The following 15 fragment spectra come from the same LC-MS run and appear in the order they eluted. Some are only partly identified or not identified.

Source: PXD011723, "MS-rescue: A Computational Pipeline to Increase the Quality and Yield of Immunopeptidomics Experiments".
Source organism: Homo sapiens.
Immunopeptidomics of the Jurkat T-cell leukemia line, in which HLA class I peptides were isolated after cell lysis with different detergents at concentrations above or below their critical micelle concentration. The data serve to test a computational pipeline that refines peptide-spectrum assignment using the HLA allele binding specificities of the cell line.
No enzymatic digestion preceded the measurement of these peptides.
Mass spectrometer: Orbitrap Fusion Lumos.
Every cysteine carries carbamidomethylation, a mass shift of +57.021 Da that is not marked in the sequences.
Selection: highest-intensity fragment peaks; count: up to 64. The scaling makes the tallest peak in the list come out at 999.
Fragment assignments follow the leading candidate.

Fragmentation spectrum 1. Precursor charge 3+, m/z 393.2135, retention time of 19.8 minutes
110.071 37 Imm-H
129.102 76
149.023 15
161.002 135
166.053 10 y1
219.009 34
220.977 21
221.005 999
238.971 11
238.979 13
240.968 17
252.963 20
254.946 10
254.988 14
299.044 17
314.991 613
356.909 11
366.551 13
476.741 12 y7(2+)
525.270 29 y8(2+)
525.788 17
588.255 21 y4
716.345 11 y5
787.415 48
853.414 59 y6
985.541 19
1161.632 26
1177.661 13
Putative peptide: KPVHKHREM(+15.99)
Confidence in the match: good, 90%
Lower-ranked matches: -
PTMs: oxidation on M9; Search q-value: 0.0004; Protein: Large ribosomal subunit protein eL15 (RPL15, P61313); Residues: 153-161

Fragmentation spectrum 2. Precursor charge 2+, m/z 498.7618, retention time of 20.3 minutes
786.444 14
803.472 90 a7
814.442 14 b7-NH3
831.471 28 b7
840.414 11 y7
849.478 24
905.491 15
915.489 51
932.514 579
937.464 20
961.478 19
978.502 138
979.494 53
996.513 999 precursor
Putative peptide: RPRHQGVM(+15.99)
Confidence in the match: good, 90%
Lower-ranked matches: -
PTMs: oxidation on M8; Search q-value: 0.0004

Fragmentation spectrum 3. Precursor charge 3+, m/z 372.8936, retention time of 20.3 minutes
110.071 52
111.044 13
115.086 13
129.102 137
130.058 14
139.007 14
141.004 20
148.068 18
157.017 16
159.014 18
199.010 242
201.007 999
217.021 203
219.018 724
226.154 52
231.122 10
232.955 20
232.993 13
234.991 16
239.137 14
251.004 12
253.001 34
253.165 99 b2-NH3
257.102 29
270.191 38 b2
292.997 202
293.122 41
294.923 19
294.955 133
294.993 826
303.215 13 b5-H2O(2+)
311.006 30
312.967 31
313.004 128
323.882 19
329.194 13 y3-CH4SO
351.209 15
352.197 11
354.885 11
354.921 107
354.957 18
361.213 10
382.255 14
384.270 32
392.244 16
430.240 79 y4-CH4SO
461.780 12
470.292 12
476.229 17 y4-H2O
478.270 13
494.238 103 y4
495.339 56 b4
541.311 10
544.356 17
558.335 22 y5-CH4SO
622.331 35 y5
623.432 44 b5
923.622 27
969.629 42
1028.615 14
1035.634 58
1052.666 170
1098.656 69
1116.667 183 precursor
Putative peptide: LRPKKTRAM(+15.99)
Confidence in the match: good, 90%
Lower-ranked matches: -
PTMs: oxidation on M9; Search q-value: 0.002; Protein: Large ribosomal subunit protein uL29 (RPL35, P42766); Residues: 83-91

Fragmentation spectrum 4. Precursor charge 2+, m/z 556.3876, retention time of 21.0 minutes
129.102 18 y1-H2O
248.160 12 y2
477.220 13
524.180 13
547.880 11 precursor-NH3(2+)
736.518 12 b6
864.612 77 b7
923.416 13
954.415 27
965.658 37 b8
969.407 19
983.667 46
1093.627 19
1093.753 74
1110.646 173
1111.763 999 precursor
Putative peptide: RIKKPIKTK
Confidence in the match: good, 90%
Lower-ranked matches: -
PTMs: none; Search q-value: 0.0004; Protein: Formin-like protein 3 (FMNL3, Q8IVF7); Residues: 560-568

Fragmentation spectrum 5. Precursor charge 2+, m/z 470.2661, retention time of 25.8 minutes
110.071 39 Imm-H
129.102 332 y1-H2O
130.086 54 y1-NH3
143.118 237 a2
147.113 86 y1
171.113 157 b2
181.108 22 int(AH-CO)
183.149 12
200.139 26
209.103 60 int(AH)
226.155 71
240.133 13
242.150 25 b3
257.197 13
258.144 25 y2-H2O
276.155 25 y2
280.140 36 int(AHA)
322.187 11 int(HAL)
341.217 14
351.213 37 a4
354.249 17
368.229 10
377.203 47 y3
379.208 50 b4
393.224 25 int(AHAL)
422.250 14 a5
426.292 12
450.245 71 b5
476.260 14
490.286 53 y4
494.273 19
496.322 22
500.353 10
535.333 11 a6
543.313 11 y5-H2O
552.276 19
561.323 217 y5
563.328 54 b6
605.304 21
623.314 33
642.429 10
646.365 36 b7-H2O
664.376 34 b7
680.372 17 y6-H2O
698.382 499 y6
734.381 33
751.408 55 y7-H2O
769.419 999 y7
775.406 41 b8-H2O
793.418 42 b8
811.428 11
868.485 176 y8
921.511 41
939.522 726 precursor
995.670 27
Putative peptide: AVAHALTEK
Confidence in the match: firm, 99%
Lower-ranked matches: -
PTMs: none; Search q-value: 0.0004; Protein: T-complex protein 1 subunit gamma (CCT3, P49368); Residues: 417-425

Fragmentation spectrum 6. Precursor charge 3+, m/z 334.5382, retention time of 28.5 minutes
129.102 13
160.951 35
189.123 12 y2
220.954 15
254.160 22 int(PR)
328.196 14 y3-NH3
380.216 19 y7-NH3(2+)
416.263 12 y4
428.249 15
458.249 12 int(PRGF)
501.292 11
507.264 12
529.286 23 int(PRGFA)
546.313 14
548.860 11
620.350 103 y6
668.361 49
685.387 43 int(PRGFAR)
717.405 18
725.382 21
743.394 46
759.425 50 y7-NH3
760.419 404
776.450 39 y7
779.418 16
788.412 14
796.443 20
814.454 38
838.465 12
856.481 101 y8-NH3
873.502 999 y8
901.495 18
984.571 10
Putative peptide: KPRGFARGL
Confidence in the match: firm, 99%
Lower-ranked matches: -
PTMs: none; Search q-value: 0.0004

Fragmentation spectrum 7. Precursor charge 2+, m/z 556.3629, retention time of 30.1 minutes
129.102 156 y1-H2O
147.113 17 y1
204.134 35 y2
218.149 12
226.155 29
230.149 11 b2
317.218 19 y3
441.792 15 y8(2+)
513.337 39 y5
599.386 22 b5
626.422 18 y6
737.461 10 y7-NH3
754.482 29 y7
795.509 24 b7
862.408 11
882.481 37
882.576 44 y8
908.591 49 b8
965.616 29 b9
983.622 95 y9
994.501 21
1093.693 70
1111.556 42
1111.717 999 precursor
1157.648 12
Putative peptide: KTKQLPVLGK
Confidence in the match: firm, 99%
Lower-ranked matches: -
PTMs: none; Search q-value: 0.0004

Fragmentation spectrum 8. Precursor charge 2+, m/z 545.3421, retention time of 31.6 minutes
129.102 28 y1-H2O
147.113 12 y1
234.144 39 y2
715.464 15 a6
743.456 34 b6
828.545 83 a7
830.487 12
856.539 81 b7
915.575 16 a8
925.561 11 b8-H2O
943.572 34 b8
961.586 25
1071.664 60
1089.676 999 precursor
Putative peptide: QLRVFVLSK
Confidence in the match: tentative, 55%
Lower-ranked matches: GAVRVLFLSK - speculative, 25%; RLKPTFISK - speculative, 10%
More than one peptide fits the precursor and some of the fragments.

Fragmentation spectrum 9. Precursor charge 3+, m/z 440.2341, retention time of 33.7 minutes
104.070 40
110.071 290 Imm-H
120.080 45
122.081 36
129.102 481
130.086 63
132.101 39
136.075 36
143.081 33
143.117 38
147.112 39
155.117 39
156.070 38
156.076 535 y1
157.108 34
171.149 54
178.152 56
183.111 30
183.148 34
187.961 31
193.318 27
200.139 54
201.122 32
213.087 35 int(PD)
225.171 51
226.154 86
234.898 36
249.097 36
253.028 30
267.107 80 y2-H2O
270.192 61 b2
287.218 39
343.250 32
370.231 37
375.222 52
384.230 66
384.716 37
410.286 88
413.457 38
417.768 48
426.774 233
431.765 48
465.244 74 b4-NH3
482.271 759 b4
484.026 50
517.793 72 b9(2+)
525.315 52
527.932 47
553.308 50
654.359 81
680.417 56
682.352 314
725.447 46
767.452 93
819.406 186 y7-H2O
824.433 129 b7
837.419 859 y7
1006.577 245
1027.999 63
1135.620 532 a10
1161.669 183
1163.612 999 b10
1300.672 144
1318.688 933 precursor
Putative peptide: RLPDERGPLEH
Confidence in the match: firm, 99%
Lower-ranked matches: -
PTMs: none; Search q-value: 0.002; Protein: Insulin-like growth factor-binding protein 2 (IGFBP2, P18065); Residues: 242-252

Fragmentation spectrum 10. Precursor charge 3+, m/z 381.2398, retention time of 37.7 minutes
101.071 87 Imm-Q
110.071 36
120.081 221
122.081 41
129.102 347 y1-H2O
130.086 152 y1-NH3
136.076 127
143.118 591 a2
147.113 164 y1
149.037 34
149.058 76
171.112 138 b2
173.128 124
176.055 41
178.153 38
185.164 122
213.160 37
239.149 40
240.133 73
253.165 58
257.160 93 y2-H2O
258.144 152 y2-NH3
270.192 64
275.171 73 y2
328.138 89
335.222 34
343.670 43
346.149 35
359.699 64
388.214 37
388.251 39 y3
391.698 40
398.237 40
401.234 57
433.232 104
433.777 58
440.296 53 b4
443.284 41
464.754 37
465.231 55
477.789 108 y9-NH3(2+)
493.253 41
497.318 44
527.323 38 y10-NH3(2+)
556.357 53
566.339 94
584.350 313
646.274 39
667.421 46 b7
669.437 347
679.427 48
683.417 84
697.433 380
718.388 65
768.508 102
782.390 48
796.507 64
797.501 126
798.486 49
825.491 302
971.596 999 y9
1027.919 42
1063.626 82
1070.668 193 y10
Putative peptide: AVLRVAGSLQK
Confidence in the match: firm, 99%
Lower-ranked matches: -
PTMs: none; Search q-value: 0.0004; Protein: Charged multivesicular body protein 3 (CHMP3, Q9Y3E7); Residues: 96-106

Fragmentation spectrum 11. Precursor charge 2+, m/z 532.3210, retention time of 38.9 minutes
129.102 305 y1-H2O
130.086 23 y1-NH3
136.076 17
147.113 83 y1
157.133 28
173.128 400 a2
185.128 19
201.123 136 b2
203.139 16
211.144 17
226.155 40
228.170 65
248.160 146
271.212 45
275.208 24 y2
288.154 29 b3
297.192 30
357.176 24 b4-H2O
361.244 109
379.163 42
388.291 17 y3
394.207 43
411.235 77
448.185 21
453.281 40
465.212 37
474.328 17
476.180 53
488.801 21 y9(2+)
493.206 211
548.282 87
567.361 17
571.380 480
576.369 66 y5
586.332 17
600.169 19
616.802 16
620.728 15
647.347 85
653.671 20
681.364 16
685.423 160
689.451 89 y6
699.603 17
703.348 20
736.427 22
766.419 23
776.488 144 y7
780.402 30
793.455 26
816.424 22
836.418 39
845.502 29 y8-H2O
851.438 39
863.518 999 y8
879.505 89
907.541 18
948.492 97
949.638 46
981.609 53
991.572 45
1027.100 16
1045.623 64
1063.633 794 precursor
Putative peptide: SLSSITSLKK
Confidence in the match: firm, 99%
Lower-ranked matches: -
PTMs: none; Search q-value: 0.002; Protein: DNA repair and recombination protein RAD54-like (RAD54L, Q92698); Residues: 446-455

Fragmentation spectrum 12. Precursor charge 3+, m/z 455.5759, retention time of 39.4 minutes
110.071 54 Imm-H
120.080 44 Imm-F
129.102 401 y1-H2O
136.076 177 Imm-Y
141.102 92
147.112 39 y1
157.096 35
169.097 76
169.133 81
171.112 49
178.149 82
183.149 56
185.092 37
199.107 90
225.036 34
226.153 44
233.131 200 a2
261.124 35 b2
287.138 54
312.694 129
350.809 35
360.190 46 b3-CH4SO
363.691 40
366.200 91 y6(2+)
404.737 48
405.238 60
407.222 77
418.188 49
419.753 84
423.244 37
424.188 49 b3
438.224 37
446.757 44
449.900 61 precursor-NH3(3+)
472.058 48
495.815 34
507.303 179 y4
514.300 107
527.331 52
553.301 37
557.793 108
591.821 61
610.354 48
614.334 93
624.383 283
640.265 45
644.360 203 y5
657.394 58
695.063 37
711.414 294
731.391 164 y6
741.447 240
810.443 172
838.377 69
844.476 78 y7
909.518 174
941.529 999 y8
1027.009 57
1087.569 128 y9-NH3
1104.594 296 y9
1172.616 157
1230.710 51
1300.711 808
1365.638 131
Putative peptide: M(+15.99)LYPLSHGFRK
Confidence in the match: firm, 99%
Lower-ranked matches: -
PTMs: oxidation on M1; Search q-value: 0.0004; Protein: UDP-N-acetylglucosamine--peptide N-acetylglucosaminyltransferase 110 kDa subunit (OGT, O15294); Residues: 511-521

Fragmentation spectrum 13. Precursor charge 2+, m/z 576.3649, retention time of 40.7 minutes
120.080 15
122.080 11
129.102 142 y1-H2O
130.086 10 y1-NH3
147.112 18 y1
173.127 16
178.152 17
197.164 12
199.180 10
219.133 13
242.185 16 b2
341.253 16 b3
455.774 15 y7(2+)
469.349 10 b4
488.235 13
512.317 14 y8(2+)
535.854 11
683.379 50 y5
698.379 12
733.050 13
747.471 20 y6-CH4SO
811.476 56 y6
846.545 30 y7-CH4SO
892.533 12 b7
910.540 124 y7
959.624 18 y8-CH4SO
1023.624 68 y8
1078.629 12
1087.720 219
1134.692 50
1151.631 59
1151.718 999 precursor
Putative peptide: KLVKYLM(+15.99)IK
Confidence in the match: fair, 75%
Lower-ranked matches: KLVKYLM(+15.99)LK - speculative, 20%
Leucine and isoleucine cannot be told apart here.

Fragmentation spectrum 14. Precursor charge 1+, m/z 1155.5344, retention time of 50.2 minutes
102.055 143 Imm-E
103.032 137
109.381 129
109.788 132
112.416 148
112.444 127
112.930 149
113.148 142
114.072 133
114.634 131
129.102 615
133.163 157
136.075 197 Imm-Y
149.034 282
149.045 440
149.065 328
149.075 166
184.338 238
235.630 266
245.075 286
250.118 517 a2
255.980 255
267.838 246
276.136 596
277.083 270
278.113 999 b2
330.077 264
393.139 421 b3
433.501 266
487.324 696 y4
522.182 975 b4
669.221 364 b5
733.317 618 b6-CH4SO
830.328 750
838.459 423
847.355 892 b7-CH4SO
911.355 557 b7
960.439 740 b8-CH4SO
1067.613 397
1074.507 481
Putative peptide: NYDEM(+15.99)KNLL
Confidence in the match: firm, 99%
Lower-ranked matches: -
PTMs: oxidation on M5; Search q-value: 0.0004; Protein: AF4/FMR2 family member 2 (AFF2, P51816); Residues: 77-85

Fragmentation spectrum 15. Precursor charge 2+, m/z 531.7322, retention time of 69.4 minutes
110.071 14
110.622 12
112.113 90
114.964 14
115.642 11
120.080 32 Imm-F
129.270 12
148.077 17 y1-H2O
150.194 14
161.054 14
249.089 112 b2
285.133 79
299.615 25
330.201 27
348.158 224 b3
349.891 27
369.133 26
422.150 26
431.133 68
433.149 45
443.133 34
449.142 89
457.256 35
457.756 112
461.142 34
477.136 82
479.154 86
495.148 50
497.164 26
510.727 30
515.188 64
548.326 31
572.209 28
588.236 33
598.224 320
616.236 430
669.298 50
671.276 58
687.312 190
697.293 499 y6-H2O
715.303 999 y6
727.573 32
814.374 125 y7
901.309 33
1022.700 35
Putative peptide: M(+15.99)TVSAYNNF
Confidence in the match: fair, 65%
Lower-ranked matches: -